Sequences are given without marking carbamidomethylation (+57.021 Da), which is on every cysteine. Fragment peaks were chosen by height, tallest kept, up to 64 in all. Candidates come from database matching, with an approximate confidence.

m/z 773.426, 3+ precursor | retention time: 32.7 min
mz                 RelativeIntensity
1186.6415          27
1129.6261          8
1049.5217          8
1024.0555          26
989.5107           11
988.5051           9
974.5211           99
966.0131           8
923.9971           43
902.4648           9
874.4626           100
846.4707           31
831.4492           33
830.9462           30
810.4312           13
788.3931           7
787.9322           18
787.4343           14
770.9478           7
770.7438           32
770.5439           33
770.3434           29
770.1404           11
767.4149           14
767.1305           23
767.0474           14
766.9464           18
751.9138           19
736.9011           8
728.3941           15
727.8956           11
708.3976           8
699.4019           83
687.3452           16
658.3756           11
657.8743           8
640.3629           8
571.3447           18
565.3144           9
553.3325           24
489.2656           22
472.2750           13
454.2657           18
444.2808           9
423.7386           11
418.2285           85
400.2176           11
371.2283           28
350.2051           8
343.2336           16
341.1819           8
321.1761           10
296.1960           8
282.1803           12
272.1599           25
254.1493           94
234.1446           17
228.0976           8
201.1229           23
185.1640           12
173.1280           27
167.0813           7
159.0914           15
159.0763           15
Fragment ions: {"234.1446": "y2", "321.1761": "y3", "418.2285": "y4", "489.2656": "y5", "699.4019": "y7", "350.2051": "y7 2+", "846.4707": "y8", "423.7386": "y8 2+", "1129.6261": "y11", "565.3144": "y11 2+", "1186.6415": "y12", "657.8743": "y13 2+", "708.3976": "y14 2+", "751.9138": "y15 2+", "787.4343": "y16 2+", "830.9462": "y17 2+", "874.4626": "y18 2+", "923.9971": "y19 2+", "974.5211": "y20 2+", "1024.0555": "y21 2+", "159.0763": "b2", "272.1599": "b3", "371.2283": "b4", "472.2750": "b5", "571.3447": "b6", "658.3756": "b7", "736.9011": "b16 2+", "810.4312": "b17 2+", "400.2176": "y4-H2O", "966.0131": "y20-NH3 2+", "254.1493": "b3-H2O", "454.2657": "b5-H2O", "553.3325": "b6-H2O", "640.3629": "b7-H2O", "727.8956": "b16-H2O 2+", "343.2336": "a4", "444.2808": "a5", "767.4149": "parent-H2O 3+", "173.1280": "int. VT-CO", "201.1229": "int. VT", "282.1803": "int. PLA", "341.1819": "int. GPSV", "728.3941": "b16-H2O 2+ M+1", "787.9322": "y16 2+ M+1", "831.4492": "y17 2+ M+1"}
Candidate peptides: {"GTLVTVSSASTKGPSVFPLAPSSK": "confident, 99%"}
Modified residues: none
Monoisotopic mass: 2317.2529 Da
Explained intensity: 80%
Bond coverage: 18 of 23
Peptide ends: one end was not made by the enzyme
Order not shown by the fragments: G1-T2, P14-V16, P18-L19, S23-K24

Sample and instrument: Conditions of this sample: material: plasma. Protease used: trypsin. Precursor fragmentation: HCD.